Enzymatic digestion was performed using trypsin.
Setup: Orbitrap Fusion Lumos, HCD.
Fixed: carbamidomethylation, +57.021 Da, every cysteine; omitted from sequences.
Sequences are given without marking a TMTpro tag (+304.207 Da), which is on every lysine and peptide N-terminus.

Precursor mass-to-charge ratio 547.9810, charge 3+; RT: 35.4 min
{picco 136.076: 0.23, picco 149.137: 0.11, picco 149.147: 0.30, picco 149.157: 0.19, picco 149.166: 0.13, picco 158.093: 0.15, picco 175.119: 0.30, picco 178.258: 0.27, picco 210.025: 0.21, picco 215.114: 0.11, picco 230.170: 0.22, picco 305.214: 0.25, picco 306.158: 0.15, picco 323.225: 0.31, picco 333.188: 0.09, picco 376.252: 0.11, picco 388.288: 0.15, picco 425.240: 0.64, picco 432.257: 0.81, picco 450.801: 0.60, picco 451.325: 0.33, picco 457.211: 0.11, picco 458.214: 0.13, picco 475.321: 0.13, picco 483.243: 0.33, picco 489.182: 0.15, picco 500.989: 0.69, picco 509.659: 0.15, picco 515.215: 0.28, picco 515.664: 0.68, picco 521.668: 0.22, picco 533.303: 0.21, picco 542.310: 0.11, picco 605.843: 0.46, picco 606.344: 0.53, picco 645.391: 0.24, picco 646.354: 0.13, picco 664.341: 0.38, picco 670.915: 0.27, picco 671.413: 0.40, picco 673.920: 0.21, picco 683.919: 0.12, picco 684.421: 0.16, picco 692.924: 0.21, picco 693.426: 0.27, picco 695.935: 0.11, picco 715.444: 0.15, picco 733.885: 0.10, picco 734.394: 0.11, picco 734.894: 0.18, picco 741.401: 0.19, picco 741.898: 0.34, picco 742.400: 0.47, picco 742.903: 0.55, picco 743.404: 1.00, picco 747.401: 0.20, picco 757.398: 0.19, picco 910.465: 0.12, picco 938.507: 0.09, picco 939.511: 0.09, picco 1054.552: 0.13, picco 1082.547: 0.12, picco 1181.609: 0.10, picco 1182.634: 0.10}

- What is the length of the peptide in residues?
  Number of residues: 12.

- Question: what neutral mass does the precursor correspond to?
  It comes to 1640.921 Da, via (m/z − 1.00728) × 3.

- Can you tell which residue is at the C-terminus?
  That is arginine (R).

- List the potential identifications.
  1. RVTAYTVDVTGR (almost certain)

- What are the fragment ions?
  136.076: immonium Y
158.093: y1-NH3
175.119: y1
215.114: y2-NH3
305.214: cleaved tag
333.188: y3
432.257: y4
542.310: p-NH3+++
605.843: b8++
606.344: b8++ M+1
646.354: y6
715.444: b4-NH3
747.401: y7
910.465: y8
1082.547: y10
1181.609: y11

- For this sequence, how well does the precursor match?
  The error is +2.5 ppm, given a calculated m/z of 547.9796.